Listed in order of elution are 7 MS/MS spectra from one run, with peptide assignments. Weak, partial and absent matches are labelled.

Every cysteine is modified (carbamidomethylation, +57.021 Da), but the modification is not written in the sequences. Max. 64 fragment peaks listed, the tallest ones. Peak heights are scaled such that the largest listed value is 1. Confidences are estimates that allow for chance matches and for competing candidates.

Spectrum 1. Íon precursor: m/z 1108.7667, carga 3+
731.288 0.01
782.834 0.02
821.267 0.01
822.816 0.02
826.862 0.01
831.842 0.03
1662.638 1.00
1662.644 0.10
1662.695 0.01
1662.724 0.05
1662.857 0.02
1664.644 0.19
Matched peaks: none made
Sequences that fit: no reliable match

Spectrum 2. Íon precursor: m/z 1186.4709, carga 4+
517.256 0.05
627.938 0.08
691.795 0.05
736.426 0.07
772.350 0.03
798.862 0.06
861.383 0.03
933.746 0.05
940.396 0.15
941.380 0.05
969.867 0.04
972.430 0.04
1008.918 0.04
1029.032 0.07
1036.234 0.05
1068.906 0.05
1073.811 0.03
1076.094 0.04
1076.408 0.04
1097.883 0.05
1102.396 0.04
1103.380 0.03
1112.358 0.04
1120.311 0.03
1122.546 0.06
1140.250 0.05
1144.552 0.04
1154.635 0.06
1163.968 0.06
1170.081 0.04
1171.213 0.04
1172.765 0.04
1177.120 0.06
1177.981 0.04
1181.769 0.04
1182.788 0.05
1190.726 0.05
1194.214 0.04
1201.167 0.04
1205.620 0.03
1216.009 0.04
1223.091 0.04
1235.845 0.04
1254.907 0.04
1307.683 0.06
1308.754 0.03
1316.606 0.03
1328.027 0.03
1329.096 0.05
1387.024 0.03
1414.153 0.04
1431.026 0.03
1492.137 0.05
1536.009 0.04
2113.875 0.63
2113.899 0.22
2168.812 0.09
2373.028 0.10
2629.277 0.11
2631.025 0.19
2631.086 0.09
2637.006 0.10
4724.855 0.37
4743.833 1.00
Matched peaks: none made
Sequences that fit: unknown

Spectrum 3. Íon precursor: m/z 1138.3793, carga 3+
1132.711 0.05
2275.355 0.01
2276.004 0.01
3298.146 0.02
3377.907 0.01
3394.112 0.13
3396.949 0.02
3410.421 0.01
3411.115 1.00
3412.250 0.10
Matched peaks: none made
Sequences that fit: not identified

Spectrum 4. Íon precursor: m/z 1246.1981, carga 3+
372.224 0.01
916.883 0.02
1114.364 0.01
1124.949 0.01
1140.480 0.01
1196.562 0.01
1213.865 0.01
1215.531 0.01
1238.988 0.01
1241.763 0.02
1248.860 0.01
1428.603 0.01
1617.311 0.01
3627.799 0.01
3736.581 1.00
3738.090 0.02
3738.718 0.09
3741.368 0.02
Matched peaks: none made
Sequences that fit: no peptide assigned

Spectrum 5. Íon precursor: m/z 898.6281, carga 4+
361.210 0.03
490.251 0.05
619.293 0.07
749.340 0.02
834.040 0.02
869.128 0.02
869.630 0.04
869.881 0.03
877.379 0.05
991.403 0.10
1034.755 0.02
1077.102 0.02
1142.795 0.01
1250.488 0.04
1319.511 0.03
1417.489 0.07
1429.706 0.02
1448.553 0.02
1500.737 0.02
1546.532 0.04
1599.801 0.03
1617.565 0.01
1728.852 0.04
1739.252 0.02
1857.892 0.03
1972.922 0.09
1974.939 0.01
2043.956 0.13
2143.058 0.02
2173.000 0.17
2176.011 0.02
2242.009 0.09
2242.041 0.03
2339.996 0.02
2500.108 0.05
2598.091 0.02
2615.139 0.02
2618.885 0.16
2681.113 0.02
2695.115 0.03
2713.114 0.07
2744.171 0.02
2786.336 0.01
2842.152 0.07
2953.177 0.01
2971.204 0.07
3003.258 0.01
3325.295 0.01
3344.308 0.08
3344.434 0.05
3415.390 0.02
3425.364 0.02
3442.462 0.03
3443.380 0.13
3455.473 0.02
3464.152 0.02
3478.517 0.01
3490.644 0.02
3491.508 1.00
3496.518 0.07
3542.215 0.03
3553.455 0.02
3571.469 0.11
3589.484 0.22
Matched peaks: none made
Sequences that fit: unidentified

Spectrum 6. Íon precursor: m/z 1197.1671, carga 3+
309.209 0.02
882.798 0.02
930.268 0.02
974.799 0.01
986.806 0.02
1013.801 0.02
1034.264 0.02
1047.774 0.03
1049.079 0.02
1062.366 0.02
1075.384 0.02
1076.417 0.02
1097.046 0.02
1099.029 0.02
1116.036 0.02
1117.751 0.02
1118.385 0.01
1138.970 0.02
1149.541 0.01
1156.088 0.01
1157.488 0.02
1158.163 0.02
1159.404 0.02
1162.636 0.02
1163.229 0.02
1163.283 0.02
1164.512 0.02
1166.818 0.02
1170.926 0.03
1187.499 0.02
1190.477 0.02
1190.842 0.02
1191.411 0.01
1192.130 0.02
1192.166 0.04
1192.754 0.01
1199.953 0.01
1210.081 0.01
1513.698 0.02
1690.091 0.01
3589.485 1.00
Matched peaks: none made
Sequences that fit: no peptide assigned

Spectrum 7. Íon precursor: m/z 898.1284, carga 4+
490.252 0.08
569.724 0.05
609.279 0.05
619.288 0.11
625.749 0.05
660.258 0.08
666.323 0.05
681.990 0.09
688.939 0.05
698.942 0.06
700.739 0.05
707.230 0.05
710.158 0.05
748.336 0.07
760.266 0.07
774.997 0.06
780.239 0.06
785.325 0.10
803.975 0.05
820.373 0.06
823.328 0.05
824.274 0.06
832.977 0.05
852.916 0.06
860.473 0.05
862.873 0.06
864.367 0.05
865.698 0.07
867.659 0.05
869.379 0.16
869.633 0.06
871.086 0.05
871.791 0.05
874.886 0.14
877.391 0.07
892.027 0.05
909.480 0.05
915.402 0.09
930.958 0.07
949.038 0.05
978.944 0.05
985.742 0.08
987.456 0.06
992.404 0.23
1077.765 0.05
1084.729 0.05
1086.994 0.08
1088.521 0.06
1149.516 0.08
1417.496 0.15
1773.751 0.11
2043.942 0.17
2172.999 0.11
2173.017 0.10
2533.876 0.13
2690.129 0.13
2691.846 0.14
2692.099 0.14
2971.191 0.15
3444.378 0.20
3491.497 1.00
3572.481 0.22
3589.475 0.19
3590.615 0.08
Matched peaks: none made
Sequences that fit: none found

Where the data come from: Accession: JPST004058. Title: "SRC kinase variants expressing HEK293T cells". The analysed material came from Homo sapiens. The proteins underwent trypsin digestion.